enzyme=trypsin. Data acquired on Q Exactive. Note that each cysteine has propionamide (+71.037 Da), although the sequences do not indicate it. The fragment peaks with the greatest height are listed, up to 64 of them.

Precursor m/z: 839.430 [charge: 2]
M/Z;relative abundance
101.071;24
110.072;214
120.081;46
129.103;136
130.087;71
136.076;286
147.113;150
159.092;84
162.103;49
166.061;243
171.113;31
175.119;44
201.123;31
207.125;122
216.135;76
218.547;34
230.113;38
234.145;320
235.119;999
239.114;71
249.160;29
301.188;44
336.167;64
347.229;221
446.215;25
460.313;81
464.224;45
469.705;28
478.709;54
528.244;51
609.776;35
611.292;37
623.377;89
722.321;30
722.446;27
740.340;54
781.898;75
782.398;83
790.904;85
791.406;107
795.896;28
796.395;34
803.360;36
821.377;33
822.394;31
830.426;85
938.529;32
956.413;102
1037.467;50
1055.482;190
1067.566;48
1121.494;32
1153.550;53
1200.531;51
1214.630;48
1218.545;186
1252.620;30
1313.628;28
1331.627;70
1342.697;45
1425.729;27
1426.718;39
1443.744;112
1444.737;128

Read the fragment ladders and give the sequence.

Given a precursor m/z of 839.430 and a charge of 2+, the neutral mass equals 1676.845 Da.

y ladder, starting at 19.018 for water plus a proton, read from the C-terminus:
y1 147.113: +128.095 = K
y2 234.145: +87.032 = S
y3 347.229: +113.084 = L/I
y4 460.313: +113.084 = L/I
y5 623.377: +163.064 = Y
y6 722.446: +99.069 = V
y8 938.529: +216.083 = a gap (could be D + T, or E + S, in either order)
y9 1067.566: +129.037 = E
y10 1214.630: +147.064 = F
y11 1342.697: +128.067 = Q
y12 1443.744: +101.047 = T
From the last y ion up to MH+: 234.11 = a gap (could be A + Y, or F + S, or H + P, in either order)

b ions: N-terminus first, starting mass one proton (1.007):
b2 235.119: +234.112 = a gap (could be A + Y, or F + S, or H + P, in either order)
b3 336.167: +101.048 = T
b4 464.224: +128.057 = Q
b5 611.292: +147.068 = F
b6 740.340: +129.048 = E
b8 956.413: +216.073 = a gap (could be D + T, or E + S, in either order)
b9 1055.482: +99.069 = V
b10 1218.545: +163.063 = Y
b11 1331.627: +113.082 = L/I
The whole peptide (MH+ - H2O) lies 328.22 above the last b ion, matching residues left unassigned

Combined: [234.112 Da]TQFE[216.073 Da]VYLLSK. These steps give only the mass of each gap. Any L could be I.

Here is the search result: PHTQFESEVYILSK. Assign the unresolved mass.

Gap 234.112 -> PH (234.112)
Gap 216.073 -> SE (216.075)
The whole peptide comes to 1676.841 Da, against 1676.845 measured.

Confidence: 99%
Annotation:
147.113  y1
234.145  y2
347.229  y3
460.313  y4
623.377  y5
722.446  y6
938.529  y8
1067.566  y9
1214.630  y10
1342.697  y11
1443.744  y12
790.904  y13++
235.119  b2
336.167  b3
464.224  b4
611.292  b5
740.340  b6
956.413  b8
478.709  b8++
1055.482  b9
528.244  b9++
1218.545  b10
609.776  b10++
1331.627  b11
129.103  y1-H2O
130.087  y1-NH3
216.135  y2-H2O
1425.729  y12-H2O
781.898  y13-H2O++
446.215  b4-H2O
722.321  b6-H2O
469.705  b8-H2O++
1037.467  b9-H2O
1200.531  b10-H2O
1313.628  b11-H2O
207.125  a2
830.426  precursor-H2O++
201.123  internal-LS
230.113  internal-TQ
239.114  internal-HT
101.071  imm Q
110.072  imm H
120.081  imm F
136.076  imm Y
782.398  y13-H2O++ isotope
791.406  y13++ isotope
1444.737  y12 isotope